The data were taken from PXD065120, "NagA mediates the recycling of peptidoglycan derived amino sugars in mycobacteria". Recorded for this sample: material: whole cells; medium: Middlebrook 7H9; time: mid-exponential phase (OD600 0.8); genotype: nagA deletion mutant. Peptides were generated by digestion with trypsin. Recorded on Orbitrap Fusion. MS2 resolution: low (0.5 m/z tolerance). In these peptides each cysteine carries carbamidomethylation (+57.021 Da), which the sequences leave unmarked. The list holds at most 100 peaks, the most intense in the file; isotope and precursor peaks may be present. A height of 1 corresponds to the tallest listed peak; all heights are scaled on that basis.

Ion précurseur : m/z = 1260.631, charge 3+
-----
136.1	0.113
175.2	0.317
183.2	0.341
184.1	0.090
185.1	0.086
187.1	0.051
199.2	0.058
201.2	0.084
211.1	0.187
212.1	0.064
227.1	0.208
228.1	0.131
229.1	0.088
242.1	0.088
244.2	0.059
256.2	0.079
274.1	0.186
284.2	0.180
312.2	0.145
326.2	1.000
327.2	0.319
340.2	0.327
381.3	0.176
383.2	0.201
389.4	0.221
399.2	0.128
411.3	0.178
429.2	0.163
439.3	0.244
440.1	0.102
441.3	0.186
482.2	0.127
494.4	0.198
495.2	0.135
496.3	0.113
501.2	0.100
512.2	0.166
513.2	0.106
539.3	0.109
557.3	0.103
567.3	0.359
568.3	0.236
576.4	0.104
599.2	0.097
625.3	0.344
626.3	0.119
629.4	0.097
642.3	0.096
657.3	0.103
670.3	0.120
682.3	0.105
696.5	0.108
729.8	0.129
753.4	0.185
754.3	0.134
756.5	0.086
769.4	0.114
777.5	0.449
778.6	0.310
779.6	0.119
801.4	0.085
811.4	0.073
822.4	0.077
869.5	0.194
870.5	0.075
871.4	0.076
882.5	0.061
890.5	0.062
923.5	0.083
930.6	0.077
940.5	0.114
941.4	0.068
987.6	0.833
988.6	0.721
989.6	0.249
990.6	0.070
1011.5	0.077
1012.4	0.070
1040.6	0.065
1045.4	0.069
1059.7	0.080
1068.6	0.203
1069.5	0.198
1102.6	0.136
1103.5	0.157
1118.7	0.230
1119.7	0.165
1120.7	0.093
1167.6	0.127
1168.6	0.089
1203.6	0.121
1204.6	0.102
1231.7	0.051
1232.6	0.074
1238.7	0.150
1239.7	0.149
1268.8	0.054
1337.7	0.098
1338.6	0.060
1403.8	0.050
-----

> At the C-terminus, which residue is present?
Arginine [R].

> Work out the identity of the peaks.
{"175.2": "y1 +R", "312.2": "y2 +H", "383.2": "y3 +A", "496.3": "y4 +L", "567.3": "y5 +A", "777.5": "y7 +PI", "389.4": "y7²⁺", "890.5": "y8 +L", "987.6": "y9 +P", "494.4": "y9²⁺", "1118.7": "y10 +M", "1231.7": "y11 +L", "1068.6": "y20²⁺", "187.1": "b2 +AD", "199.2": "b4²⁺ +PL", "512.2": "b5 +D", "625.3": "b6 +L", "753.4": "b7 +Q", "1238.7": "b13", "1102.6": "b22-H2O²⁺", "256.2": "a3", "284.2": "b3 or y5²⁺", "136.1": "imm(Y)", "626.3": "b6 isotope", "1119.7": "y10 isotope"}

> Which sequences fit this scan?
ADPLDLQGAGDQGLM[Oxidation]FGYAIGDTPELMPLPIALAHR
Probability correct: 98%

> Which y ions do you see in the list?
y1, y2, y3, y4, y5, y7, y8, y9, y10, y11 and y20.

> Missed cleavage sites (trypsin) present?
No, none.

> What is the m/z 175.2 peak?
Ion: y1. m/z: 175.2. Corresponds to the last residue (R), charge 1+.

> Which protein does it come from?
S-adenosylmethionine synthase (metK, A0QWT3), residues 120 to 155.